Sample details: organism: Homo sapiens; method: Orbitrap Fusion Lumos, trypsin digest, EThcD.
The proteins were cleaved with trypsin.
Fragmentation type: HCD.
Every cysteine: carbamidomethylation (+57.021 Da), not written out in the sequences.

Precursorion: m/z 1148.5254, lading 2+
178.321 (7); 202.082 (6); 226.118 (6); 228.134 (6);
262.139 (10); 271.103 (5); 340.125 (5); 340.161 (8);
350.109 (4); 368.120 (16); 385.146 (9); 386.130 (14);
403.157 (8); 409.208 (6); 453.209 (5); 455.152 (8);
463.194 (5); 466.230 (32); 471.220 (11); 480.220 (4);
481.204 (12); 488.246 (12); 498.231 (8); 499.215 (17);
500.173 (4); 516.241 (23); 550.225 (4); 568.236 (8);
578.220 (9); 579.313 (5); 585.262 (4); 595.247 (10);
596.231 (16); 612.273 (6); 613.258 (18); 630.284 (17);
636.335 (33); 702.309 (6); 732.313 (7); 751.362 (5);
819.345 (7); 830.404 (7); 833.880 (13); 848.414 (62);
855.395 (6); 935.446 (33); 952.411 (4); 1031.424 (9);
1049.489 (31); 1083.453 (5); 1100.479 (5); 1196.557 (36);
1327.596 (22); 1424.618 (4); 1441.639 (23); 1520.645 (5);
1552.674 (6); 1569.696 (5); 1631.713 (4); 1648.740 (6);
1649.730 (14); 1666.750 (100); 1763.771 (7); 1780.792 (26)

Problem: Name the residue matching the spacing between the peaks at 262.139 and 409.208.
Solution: That is a gap of 147.069, so it matches phenylalanine (F) (residue mass 147.068).

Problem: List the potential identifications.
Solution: GGSSNINPQNMFNSPDGLGFDK - 99%

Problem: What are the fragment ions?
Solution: b3 = 202.082 | int PQ = 226.118 | int NI = 228.134 | y2 = 262.139 | b4-18 = 271.103 | int NPQ = 340.161 | b5-18 = 385.146 | b5-17 = 386.130 | b5 = 403.157 | y3 = 409.208 | y4 = 466.230 | a6 = 488.246 | b6-18 = 498.231 | b6-17 = 499.215 | b6 = 516.241 | y5 = 579.313 | b7-18 = 612.273 | b7-17 = 613.258 | b7 = 630.284 | y6 = 636.335 | int PQNMFN = 732.313 | y7 = 751.362 | y8-18 = 830.404 | y15^2 = 833.880 | y8 = 848.414 | b9 = 855.395 | y9 = 935.446 | b10-17 = 952.411 | y10 = 1049.489 | b11-17 = 1083.453 | b11 = 1100.479 | y11 = 1196.557 | y12 = 1327.596 | y13-17 = 1424.618 | y13 = 1441.639 | y14-17 = 1552.674 | y14 = 1569.696 | y15-18 = 1648.740 | y15-17 = 1649.730 | y15 = 1666.750 | y16-17 = 1763.771 | y16 = 1780.792

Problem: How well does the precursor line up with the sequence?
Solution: The calculated m/z is 1148.5186, so the error is +5.9 ppm.

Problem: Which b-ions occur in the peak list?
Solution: b3, b5, b6, b7, b9 and b11.

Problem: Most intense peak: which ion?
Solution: Ion y15 is the peak at m/z 1666.750: the last 15 residues (PQNMFNSPDGLGFDK), charge 1+.